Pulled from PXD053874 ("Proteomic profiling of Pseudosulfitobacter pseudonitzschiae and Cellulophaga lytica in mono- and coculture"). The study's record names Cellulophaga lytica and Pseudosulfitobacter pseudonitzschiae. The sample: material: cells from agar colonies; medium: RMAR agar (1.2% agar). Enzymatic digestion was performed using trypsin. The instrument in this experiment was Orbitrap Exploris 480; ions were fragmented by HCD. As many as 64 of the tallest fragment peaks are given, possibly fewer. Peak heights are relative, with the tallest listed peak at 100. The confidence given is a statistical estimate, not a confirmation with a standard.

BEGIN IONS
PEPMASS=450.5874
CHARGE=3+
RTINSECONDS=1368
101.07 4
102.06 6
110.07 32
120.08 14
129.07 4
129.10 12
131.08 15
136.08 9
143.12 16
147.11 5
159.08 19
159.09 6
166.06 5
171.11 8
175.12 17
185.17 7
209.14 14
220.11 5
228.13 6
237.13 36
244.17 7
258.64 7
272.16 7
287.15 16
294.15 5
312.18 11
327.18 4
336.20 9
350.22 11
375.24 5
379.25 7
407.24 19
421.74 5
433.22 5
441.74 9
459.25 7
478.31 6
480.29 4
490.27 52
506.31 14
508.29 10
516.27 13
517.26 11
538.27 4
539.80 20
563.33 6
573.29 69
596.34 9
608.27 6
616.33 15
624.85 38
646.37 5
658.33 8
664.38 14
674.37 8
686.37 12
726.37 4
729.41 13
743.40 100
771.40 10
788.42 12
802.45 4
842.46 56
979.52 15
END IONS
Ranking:
1. TGIVHVGIGGFHR: 99%
Mods: none
Calculated mass: 1348.7364 Da
Matched intensity: 76%
Cleavages seen: 12 of 12
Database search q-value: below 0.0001
Precursor neutral mass: 1348.740 Da
Ion assignments:
- 175.12: y1+
- 312.18: y2+
- 459.25: y3+
- 516.27: y4+
- 258.64: y4++
- 573.29: y5+
- 287.15: y5++
- 686.37: y6+
- 743.40: y7+
- 842.46: y8+
- 421.74: y8++
- 979.52: y9+
- 490.27: y9++
- 539.80: y10++
- 596.34: y11++
- 624.85: y12++
- 159.08: b2+
- 272.16: b3+
- 508.29: b5+
- 664.38: b7+
- 726.37: y7-NH3+
- 646.37: b7-H2O+
- 131.08: a2+
- 244.17: a3+
- 480.29: a5+
- 143.12: internal-GI-CO
- 171.11: internal-GI
- 209.14: internal-VH-CO
- 228.13: internal-GIG
- 237.13: internal-VH
- 336.20: internal-VHV
- 350.22: internal-IVH
- 407.24: internal-GIVH
- 110.07: imm(H)
- 120.08: imm(F)